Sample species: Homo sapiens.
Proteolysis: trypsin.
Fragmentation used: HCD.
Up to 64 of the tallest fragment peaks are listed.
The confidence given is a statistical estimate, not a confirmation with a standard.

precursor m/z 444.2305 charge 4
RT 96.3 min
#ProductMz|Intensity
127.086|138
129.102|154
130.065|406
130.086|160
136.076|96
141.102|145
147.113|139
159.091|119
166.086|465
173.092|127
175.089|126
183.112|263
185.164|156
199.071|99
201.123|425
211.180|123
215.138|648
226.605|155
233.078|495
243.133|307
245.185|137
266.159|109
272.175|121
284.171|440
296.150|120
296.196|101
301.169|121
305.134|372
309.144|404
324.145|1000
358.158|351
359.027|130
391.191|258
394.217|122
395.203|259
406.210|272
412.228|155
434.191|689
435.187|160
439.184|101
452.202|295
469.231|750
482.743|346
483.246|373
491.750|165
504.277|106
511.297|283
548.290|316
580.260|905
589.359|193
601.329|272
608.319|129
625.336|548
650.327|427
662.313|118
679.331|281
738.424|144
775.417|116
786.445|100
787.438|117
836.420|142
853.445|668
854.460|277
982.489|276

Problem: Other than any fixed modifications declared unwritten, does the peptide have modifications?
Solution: None to report.

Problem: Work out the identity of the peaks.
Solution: 147.113: y1 +K; 284.171: y2 +H; 412.228: y3 +Q; 511.297: y4 +V; 625.336: y5 +N; 738.424: y6 +I; 853.445: y7 +D; 982.489: y8 +E; 491.750: y8 2+; 548.290: y9 2+ +L; 324.145: b2 +HW; 452.202: b3 +Q; 226.605: b3 2+; 580.260: b4 +Q; 679.331: b5 +V; 129.102: y1-H2O; 130.086: y1-NH3; 266.159: y2-H2O; 394.217: y3-H2O; 395.203: y3-NH3; 608.319: y5-NH3; 836.420: y7-NH3; 482.743: y8-H2O 2+; 434.191: b3-H2O; 296.150: a2; 215.138: internal LE-CO; 243.133: internal LE; 358.158: internal LED; 159.091: W immonium; 483.246: y8-H2O 2+ 13C

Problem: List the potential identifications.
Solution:
1) HWQQVLEDINVQHK (confidence 99%)